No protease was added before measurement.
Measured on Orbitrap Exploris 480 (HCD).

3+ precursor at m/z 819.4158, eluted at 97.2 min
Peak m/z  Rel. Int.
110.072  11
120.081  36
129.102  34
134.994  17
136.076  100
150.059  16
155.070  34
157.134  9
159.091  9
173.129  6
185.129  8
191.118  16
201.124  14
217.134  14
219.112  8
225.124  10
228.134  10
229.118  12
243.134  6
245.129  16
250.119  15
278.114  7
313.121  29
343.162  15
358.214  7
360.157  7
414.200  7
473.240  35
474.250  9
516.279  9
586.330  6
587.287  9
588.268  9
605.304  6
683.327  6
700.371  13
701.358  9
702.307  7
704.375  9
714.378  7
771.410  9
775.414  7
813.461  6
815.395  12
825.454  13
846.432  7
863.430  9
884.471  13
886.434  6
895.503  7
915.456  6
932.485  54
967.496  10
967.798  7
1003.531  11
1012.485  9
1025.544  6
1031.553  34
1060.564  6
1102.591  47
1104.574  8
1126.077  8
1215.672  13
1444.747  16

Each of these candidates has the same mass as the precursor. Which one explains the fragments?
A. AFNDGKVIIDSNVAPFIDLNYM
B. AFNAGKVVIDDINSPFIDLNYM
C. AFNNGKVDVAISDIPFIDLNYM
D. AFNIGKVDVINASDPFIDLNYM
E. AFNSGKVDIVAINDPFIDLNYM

AFNSGKVDIVAINDPFIDLNYM, labeled E. How many b and y ions match? 6 for A, 6 for B, 7 for C, 7 for D and 13 for E.

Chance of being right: 0.90
Matched peaks: 120.081 is immonium F | 136.076 is immonium Y | 150.059 is y1 | 157.134 is internal-AI-28 | 185.129 is internal-AI | 191.118 is a2 | 201.124 is internal-DI-28 | 217.134 is internal-PF-28 | 219.112 is b2 | 228.134 is internal-IN | 229.118 is internal-DI | 245.129 is internal-PF | 250.119 is internal-NY-28 | 278.114 is internal-NY | 313.121 is y2 | 343.162 is internal-IND | 358.214 is internal-PFI | 360.157 is internal-DPF | 414.200 is internal-AIND | 473.240 is internal-DPFI | 516.279 is b10^2 | 587.287 is b6-18 | 605.304 is b6 | 700.371 is internal-PFIDLN | 704.375 is b7 | 771.410 is b15^2 | 915.456 is b9-17 | 932.485 is b9 | 1012.485 is y8 | 1031.553 is b10 | 1102.591 is b11 | 1215.672 is b12 | 1444.747 is b14